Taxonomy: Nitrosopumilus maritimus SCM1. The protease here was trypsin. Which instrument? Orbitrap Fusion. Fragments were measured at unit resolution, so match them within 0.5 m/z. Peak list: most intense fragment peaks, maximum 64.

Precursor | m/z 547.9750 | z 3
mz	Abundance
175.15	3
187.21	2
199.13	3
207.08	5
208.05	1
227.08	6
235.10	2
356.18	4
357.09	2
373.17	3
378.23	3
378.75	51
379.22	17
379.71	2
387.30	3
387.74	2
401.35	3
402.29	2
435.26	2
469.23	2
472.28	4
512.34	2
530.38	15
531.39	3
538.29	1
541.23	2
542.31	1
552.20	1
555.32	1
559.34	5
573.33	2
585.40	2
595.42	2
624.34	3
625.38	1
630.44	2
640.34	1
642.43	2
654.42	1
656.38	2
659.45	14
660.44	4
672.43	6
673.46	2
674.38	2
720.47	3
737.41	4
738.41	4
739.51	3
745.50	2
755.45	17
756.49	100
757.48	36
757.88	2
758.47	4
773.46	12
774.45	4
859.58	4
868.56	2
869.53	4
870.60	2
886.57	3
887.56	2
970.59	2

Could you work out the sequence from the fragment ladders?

Precursor m/z = 547.9750, charge = 3+, neutral mass = 1640.903 Da.

y ladder, read from the C-terminal end, beginning with water plus a proton (19.018):
y1 175.15: +156.13 = R
y3 401.35: +226.20 = a gap that could be E + P, or L/I + L/I
y4 530.38: +129.03 = E
y5 659.45: +129.07 = E
y6 756.49: +97.04 = P
y7 869.53: +113.04 = L/I
y8 970.59: +101.06 = T
From the last y ion to the intact peptide (MH+): 671.32 = unidentified residues

Series: b; read from: N-terminus; start: a proton (1.007):
b? 373.17: +372.16 = possibly W + W
b? 472.28: +99.11 = V
b? 559.34: +87.06 = S
b? 672.43: +113.09 = L/I
b? 773.46: +101.03 = T
b? 886.57: +113.11 = L/I

What the steps support is (372.16 Da)VSLTLPEE(226.20 Da)R; they leave the rest open. L stands for leucine or isoleucine, which have the same mass.

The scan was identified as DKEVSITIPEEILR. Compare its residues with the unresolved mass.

- DKE: calculated 372.164, observed 372.16
- IL: calculated 226.168, observed 226.20
The whole peptide comes to 1640.899 Da, against 1640.903 measured.

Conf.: 99%
Fragment ions: 175.15 [y(1)]; 187.21 [b(3)++]; 356.18 [b(3)-NH3]; 373.17 [b(3)]; 387.30 [b(7)++]; 401.35 [y(3)]; 472.28 [b(4)]; 512.34 [y(4)-H2O]; 530.38 [y(4)]; 531.39 [y(4) isotope]; 559.34 [b(5)]; 659.45 [y(5)]; 660.44 [y(5) isotope]; 672.43 [b(6)]; 673.46 [b(6) isotope]; 738.41 [y(6)-H2O]; 756.49 [y(6)]; 757.48 [y(6) isotope]; 773.46 [b(7)]; 774.45 [b(7) isotope]; 869.53 [y(7)]; 870.60 [y(7) isotope]; 886.57 [b(8)]; 887.56 [b(8) isotope]; 970.59 [y(8)]